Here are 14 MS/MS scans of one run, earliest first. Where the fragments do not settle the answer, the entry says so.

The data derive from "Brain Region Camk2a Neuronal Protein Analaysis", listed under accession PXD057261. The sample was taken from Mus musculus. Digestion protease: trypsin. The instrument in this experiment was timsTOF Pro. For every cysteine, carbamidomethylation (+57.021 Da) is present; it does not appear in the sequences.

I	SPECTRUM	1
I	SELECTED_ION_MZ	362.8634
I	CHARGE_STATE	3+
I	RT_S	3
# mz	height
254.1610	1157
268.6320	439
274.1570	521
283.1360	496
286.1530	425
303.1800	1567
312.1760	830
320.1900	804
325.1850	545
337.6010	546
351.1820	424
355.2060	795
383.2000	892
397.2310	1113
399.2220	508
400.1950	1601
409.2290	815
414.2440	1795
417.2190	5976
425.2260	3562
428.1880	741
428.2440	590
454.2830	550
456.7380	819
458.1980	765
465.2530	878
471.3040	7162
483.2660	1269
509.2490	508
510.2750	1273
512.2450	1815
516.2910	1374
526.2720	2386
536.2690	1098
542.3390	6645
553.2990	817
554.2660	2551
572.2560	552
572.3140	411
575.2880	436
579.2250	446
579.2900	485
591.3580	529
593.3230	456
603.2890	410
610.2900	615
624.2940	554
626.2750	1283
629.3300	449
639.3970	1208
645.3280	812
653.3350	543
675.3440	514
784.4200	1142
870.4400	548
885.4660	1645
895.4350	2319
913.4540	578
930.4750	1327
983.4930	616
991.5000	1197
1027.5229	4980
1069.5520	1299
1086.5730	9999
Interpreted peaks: y2 +QR = 303.1800 | y3 +N = 417.2190 | y4 +V = 516.2910 | y5 +E = 645.3280 | y7 +RE = 930.4750 | b4²⁺ = 286.1530 | b6 +VN = 784.4200 | b7²⁺ +Q = 456.7380 | y3-NH3 = 400.1950 | y7-NH3 = 913.4540 | b3-NH3 = 425.2260 | b4-NH3 = 554.2660 | b5-NH3 = 653.3350 | b7-NH3 = 895.4350
ID: RREEVNQR (0.99)

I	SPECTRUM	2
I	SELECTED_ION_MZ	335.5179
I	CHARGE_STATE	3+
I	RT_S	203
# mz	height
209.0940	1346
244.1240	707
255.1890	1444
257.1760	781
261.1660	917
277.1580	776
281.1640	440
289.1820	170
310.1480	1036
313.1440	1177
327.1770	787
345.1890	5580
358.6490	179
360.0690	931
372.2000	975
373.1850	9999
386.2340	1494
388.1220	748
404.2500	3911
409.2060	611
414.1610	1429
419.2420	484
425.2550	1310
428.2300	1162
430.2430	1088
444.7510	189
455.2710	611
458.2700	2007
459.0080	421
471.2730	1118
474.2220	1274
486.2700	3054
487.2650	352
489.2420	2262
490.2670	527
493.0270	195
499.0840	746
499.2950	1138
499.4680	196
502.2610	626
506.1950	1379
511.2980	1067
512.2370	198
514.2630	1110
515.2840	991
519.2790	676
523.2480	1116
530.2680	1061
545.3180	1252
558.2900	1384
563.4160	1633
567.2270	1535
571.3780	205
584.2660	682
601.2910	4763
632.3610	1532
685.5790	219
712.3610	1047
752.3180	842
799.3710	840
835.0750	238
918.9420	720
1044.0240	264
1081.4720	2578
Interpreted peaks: y3 +KEK = 404.2500 | y4 +D = 519.2790 | y5 +I = 632.3610 | b3 +RSE = 373.1850 | b4 +I = 486.2700 | b5 +D = 601.2910 | y3-H2O = 386.2340 | y6-H2O²⁺ = 372.2000 | b5-NH3 = 584.2660 | b6-NH3 = 712.3610 | a3 = 345.1890 | a4 = 458.2700
ID: RSEIDKEK (0.75)

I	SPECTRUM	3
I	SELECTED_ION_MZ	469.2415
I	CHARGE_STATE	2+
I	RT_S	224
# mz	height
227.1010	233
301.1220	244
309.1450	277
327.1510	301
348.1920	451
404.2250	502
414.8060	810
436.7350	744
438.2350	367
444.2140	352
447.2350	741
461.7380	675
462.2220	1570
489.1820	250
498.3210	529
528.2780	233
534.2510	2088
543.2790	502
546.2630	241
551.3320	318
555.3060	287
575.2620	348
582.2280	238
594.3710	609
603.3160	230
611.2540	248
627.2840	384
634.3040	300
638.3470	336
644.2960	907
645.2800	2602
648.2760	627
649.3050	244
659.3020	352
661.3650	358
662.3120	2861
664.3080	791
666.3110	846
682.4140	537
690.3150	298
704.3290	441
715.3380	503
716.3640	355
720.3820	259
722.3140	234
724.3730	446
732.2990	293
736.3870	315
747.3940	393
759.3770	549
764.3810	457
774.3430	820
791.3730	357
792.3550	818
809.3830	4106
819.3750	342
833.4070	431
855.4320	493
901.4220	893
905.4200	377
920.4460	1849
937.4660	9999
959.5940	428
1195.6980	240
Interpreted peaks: y3 +NSK = 348.1920 | y5 +GE = 534.2510 | y6 +Q = 662.3120 | y7 +F = 809.3830 | b3 +KFQ = 404.2250 | b6 +GEN = 704.3290 | b7 +S = 791.3730 | y6-H2O = 644.2960 | y6-NH3 = 645.2800 | y7-NH3 = 792.3550 | b7-NH3 = 774.3430
ID: KFQGENSK (0.99)

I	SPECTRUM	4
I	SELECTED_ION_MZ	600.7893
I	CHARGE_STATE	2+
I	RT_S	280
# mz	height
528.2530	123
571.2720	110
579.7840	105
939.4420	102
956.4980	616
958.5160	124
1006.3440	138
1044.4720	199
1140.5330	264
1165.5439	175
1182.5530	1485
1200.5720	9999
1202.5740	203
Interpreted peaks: y8 = 956.4980 | prec = 1200.5720
ID: EDERGEGRPR (0.60)

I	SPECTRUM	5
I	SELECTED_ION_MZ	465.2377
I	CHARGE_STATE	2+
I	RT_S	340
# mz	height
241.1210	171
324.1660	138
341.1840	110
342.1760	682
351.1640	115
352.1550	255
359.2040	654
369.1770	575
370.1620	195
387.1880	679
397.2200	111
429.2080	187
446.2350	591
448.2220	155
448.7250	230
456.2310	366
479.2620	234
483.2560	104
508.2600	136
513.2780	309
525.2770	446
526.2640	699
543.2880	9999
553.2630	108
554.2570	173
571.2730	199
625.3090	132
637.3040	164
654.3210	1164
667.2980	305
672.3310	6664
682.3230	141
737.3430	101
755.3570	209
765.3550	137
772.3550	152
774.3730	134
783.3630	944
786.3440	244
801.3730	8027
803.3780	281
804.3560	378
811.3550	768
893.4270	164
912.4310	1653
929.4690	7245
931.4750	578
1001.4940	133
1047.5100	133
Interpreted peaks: y3 +PSR = 359.2040 | y4 +S = 446.2350 | y5 +P = 543.2880 | y6 +E = 672.3310 | y7 +E = 801.3730 | b3 +KEE = 387.1880 | b5 +PS = 571.2730 | b7 +PS = 755.3570 | y3-NH3 = 342.1760 | y4-NH3 = 429.2080 | y5-H2O = 525.2770 | y5-NH3 = 526.2640 | y6-H2O = 654.3210 | y7-H2O = 783.3630 | b2-NH3 = 241.1210 | b3-H2O = 369.1770 | b3-NH3 = 370.1620 | b5-H2O = 553.2630 | b7-H2O = 737.3430 | prec-H2O²⁺ = 456.2310 | prec = 929.4690
ID: KEEPSPSR (0.99)

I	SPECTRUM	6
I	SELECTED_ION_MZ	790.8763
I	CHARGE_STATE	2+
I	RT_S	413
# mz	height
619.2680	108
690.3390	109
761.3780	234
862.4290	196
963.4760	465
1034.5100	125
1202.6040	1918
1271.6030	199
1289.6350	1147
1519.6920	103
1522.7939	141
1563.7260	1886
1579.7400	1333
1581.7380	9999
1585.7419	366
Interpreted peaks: b6 = 619.2680 | y14-NH3 = 1271.6030
ID: EYSPAATTAENGGGKK (0.60)

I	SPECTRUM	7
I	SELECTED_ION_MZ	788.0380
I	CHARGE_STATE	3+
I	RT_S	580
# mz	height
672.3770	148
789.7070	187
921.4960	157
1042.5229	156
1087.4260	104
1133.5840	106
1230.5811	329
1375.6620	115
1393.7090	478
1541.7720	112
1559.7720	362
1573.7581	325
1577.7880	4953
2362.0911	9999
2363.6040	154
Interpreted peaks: y8 = 921.4960 | y10 +PD = 1133.5840 | prec = 2362.0911
ID: VEEGREEEEAAPDGAVAEYRR (0.60)

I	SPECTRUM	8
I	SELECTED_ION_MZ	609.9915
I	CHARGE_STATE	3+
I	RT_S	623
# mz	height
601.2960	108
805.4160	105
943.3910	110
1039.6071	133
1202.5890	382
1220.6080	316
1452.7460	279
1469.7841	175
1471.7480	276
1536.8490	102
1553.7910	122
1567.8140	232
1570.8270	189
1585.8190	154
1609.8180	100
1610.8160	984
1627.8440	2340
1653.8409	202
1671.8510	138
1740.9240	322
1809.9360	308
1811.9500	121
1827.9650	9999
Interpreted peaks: y10 = 1039.6071 | y13 +CNR = 1469.7841 | y14 +T = 1570.8270 | y15 +G = 1627.8440 | y16 +I = 1740.9240 | b16 = 1653.8409 | y13-NH3 = 1452.7460 | y14-NH3 = 1553.7910 | y15-H2O = 1609.8180 | y15-NH3 = 1610.8160 | y15-H2O²⁺ = 805.4160 | prec = 1827.9650
ID: SIGTCNRPLGAGEALRR (0.90)

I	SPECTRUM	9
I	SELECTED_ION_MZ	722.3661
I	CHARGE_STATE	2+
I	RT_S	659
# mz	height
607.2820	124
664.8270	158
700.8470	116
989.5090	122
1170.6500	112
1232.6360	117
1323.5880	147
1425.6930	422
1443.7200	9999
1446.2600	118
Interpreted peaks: prec = 1443.7200
ID: RYLTGTEEVYGR (0.60)

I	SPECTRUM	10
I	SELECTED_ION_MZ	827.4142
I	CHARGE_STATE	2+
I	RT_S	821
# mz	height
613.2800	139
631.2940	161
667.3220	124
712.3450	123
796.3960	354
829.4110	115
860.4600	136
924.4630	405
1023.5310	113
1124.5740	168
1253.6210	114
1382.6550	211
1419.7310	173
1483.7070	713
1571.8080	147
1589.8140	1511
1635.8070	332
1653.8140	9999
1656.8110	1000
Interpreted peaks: y5 = 667.3220 | y7 +KE = 924.4630 | y8 +V = 1023.5310 | y9 +T = 1124.5740 | y10 +E = 1253.6210 | y12 +TE = 1483.7070 | b6 = 631.2940 | b12 = 1382.6550 | y7-CH4SO = 860.4600 | b6-H2O = 613.2800 | b7-H2O = 712.3450 | prec = 1653.8140
ID: AVTEETVKEFM(ox)TPR (0.90)

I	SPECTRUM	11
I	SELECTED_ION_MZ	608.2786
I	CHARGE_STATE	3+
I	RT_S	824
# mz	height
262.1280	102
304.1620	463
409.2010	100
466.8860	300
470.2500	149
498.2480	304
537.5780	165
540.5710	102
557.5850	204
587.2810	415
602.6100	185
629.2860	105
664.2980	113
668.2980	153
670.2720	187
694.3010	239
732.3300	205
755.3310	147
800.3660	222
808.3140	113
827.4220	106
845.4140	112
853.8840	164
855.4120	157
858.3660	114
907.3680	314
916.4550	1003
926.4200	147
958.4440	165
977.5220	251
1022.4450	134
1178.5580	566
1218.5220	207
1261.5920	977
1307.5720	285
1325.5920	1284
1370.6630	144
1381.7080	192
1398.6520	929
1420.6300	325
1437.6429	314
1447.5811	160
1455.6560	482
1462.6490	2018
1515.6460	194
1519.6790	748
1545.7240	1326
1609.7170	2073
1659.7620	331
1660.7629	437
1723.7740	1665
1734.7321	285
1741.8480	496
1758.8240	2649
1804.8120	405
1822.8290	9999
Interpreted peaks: y2 +ER = 304.1620 | y7²⁺ = 409.2010 | y8 +V = 916.4550 | y10 +FD = 1178.5580 | y11 +M(ox) = 1325.5920 | y12 +H = 1462.6490 | y13 +F = 1609.7170 | y14 +N = 1723.7740 | b4 = 498.2480 | b7 +M(ox)FD = 907.3680 | b13 = 1519.6790 | y7-NH3 = 800.3660 | y11-CH4SO = 1261.5920 | y11-H2O = 1307.5720 | y12-CH4SO = 1398.6520 | y13-CH4SO = 1545.7240 | y14-CH4SO = 1659.7620 | a4 = 470.2500 | prec-NH3³⁺ = 602.6100 | prec = 1822.8290 | y14-CH4SO M+1 = 1660.7629
ID: VNFHM(ox)FDVGGQRDER (0.99)

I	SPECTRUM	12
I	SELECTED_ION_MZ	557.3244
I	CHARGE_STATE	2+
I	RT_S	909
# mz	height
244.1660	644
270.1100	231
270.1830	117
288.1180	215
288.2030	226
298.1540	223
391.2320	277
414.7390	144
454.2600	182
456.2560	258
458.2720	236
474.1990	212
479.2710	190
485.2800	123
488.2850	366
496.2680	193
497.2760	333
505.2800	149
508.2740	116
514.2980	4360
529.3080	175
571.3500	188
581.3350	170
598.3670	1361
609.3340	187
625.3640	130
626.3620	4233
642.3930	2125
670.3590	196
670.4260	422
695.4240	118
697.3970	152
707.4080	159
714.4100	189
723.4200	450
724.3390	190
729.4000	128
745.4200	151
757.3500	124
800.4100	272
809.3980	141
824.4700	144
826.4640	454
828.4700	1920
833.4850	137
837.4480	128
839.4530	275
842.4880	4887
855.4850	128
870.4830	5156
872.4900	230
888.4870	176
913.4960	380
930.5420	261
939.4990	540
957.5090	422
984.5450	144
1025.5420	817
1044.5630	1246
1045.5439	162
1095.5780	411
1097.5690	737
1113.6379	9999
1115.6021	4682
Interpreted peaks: y2 +PK = 244.1660 | y3 +F = 391.2320 | y4 +P = 488.2850 | b4 = 456.2560 | b6 +GL = 626.3620 | b7 +P = 723.4200 | b8 +F = 870.4830 | b6-NH3 = 609.3340 | a6 = 598.3670 | a7 = 695.4240 | a8 = 842.4880 | prec = 1113.6379
ID: LRGEGLPFPK (0.90)

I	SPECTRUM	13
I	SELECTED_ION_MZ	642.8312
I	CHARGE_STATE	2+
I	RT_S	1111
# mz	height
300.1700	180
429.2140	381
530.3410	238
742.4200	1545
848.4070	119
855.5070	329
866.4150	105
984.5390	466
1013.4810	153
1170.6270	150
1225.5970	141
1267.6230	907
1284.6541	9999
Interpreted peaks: b7 = 866.4150 | b8 +F = 1013.4810 | b7-H2O = 848.4070 | prec = 1284.6541
ID: REFANFTFPR (0.60)
Likely interfering peptide: IWEIPDGGLKR [z=2] - b2 = 300.1700 | b3 = 429.2140 | y5 = 530.3410 | y7 = 742.4200 | y8 = 855.5070 | y10 = 1170.6270

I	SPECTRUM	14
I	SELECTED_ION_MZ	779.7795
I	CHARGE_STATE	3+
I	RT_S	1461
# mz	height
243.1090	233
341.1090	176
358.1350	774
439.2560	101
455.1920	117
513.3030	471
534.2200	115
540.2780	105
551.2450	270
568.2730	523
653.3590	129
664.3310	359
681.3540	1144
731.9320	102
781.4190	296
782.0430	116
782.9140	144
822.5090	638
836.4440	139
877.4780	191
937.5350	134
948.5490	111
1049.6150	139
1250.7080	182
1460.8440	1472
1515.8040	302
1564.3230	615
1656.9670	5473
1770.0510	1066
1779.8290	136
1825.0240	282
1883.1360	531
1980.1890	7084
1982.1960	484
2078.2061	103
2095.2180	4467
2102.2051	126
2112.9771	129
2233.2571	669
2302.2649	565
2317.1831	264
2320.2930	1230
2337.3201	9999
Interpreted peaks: y5 = 513.3030 | y8 +PLV = 822.5090 | y9 +D = 937.5350 | y12 +KGQ = 1250.7080 | y14 +PL = 1460.8440 | y16 +PV = 1656.9670 | y17 +I = 1770.0510 | y18 +I = 1883.1360 | y19 +P = 1980.1890 | y20 +D = 2095.2180 | b2 +NQ = 243.1090 | b3 +D = 358.1350 | b4 +P = 455.1920 | b5 +I = 568.2730 | b6 +I = 681.3540 | b8 +PV = 877.4780 | b14 = 1515.8040 | b17 +PLV = 1825.0240 | y20-NH3 = 2078.2061 | b3-NH3 = 341.1090 | b5-NH3 = 551.2450 | b6-NH3 = 664.3310 | a5 = 540.2780 | a6 = 653.3590 | prec = 2337.3201 | DPII internal = 439.2560
ID: NQDPIIPVPLKGQDPLVPAPTK (0.90)